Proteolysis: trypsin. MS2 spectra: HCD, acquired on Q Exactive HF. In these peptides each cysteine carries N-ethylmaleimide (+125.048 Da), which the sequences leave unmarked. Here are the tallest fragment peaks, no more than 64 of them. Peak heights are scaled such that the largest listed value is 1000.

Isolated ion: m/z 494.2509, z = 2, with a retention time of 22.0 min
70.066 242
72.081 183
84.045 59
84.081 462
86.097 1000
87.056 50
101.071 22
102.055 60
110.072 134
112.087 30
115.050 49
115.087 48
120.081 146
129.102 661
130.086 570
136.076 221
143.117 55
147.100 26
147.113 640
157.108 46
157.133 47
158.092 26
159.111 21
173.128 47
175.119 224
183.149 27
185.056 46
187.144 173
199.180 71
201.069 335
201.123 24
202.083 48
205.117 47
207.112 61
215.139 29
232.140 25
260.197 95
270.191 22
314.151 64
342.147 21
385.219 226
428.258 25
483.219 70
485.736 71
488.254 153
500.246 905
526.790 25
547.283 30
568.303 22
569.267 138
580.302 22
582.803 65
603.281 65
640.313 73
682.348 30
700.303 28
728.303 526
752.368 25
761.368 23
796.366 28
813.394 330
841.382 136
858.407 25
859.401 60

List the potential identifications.
RLDDCLK (confidence 0.95)

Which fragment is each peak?
ion	m/z
immonium K-NH3	84.08
immonium L/I	86.10
immonium R-NH3	112.09
y1-H2O	129.10
y1-NH3	130.09
y1	147.11
y2	260.20
b2	270.19
int(CL-CO)	314.15
int(CL)	342.15
b3	385.22
b4-NH3	483.22
prec-NH3++	485.74
y3	488.25
b4	500.25
y4	603.28
y5-H2O	700.30
b5	728.30
a6	813.39
b6	841.38

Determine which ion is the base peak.
m/z 86.097 corresponds to immonium L/I, i.e. the immonium ion of leucine or isoleucine.

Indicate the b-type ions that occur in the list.
b2, b3, b4, b5 and b6.